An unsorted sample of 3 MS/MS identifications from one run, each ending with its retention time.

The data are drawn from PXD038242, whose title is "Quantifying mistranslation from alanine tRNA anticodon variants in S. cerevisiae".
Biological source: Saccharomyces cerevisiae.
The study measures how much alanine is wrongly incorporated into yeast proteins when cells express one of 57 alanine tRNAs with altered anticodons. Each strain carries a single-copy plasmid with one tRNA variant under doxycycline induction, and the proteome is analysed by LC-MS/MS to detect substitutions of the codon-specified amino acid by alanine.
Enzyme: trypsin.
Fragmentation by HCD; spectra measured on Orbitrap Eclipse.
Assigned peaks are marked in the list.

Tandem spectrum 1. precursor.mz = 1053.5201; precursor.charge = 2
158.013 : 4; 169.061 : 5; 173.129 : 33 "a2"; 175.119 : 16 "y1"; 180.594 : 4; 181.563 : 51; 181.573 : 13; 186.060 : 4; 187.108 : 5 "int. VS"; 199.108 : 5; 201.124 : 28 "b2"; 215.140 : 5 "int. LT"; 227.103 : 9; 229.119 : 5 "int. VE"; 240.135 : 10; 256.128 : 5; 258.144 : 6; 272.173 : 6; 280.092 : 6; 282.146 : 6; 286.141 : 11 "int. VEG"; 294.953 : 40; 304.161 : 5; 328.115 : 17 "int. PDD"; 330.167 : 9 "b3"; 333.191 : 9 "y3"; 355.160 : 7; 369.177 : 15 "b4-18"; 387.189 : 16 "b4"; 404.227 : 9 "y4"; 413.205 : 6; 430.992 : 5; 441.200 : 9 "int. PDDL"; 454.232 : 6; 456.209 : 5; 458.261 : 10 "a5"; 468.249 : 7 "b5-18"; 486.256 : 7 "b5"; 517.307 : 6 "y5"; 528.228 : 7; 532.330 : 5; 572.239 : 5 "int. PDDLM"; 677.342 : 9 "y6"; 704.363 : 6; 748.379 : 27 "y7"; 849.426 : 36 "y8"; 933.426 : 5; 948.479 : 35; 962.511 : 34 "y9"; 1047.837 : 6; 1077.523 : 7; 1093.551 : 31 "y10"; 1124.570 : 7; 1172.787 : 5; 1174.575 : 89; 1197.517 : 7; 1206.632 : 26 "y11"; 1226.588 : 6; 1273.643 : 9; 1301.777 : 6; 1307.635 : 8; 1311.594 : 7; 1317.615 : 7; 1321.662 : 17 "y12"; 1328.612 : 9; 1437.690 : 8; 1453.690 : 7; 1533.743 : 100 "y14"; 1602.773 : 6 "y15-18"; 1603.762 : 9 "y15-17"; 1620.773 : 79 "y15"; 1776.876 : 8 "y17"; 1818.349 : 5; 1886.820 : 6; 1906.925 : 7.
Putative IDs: {"TVEGVSPDDLMLTAC(+57.02)LAASR": "99%"}
Elution time: 78.9 minutes

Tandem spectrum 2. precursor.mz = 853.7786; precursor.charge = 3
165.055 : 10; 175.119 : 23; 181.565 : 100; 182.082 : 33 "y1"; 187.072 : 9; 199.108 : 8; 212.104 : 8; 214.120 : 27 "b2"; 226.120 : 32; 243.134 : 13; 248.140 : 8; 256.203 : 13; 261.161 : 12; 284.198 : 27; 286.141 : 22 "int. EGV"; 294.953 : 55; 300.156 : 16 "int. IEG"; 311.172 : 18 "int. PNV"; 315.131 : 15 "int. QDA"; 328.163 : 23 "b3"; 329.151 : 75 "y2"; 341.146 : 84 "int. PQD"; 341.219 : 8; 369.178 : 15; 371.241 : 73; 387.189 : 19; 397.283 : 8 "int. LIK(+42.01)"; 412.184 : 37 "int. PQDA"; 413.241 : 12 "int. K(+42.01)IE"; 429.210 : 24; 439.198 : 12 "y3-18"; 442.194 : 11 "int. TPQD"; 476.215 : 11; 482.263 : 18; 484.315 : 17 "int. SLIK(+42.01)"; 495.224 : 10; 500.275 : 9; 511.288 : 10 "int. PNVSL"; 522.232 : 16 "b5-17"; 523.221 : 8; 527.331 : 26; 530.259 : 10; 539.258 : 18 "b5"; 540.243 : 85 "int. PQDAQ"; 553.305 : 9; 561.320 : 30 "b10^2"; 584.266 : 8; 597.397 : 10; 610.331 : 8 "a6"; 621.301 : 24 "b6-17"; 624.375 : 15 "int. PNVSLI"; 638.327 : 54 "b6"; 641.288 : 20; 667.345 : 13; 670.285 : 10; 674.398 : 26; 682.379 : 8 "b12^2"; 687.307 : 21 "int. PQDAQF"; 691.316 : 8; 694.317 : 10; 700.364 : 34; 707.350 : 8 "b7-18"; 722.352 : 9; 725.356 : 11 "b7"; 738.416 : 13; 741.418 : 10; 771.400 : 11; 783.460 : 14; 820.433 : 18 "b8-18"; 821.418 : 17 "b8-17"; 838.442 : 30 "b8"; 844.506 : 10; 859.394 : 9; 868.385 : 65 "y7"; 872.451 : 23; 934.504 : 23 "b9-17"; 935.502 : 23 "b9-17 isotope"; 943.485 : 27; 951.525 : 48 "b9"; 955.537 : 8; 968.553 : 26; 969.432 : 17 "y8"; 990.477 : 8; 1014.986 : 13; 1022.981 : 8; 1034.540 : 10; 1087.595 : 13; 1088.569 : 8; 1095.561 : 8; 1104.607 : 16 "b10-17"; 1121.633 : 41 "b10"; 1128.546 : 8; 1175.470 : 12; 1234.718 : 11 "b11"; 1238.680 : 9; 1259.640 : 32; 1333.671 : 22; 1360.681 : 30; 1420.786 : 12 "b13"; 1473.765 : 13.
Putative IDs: {"VNNPNVSLIK(+42.01)IEGVATPQDAQFY": "99%"}
Elution time: 87.2 minutes

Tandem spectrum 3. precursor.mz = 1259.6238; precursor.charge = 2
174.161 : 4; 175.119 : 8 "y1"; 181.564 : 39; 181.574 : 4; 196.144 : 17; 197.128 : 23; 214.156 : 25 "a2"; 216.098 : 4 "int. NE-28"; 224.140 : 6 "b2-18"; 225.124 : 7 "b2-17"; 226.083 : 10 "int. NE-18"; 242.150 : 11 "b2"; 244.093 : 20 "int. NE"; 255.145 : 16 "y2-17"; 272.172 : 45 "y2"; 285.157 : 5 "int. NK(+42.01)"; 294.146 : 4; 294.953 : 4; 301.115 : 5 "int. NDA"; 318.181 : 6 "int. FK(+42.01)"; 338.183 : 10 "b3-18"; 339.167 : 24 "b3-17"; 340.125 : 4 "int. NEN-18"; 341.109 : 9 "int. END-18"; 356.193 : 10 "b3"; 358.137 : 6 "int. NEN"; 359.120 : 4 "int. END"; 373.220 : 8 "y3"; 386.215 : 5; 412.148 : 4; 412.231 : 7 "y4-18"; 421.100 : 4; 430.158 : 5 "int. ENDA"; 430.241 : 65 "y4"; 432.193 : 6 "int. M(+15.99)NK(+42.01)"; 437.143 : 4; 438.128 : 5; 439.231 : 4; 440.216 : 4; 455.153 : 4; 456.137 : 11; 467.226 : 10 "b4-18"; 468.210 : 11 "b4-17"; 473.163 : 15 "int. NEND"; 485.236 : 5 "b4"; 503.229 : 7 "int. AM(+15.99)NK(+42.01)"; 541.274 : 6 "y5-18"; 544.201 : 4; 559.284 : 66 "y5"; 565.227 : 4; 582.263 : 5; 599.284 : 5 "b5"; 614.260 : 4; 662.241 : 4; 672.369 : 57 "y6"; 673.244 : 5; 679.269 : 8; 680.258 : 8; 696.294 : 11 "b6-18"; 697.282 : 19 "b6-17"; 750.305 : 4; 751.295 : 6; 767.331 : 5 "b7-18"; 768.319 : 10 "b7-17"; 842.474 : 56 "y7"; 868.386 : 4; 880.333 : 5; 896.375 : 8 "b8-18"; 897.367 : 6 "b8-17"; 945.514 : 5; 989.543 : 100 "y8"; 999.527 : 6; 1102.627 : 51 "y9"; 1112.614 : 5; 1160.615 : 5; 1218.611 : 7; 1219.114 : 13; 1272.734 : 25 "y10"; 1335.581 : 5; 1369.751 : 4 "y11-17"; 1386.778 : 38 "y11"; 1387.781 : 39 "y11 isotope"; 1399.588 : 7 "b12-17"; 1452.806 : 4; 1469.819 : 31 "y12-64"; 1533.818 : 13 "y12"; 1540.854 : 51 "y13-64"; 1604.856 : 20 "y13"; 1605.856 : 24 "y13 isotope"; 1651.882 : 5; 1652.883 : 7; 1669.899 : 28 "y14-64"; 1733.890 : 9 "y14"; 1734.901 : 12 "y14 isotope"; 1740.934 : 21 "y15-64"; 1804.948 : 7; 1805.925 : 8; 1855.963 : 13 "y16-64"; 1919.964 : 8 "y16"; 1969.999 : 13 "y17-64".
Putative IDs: {"QINENDAEAM(+15.99)NK(+42.01)IFK(+42.01)IEGTPR": "90%"}
Elution time: 63.4 minutes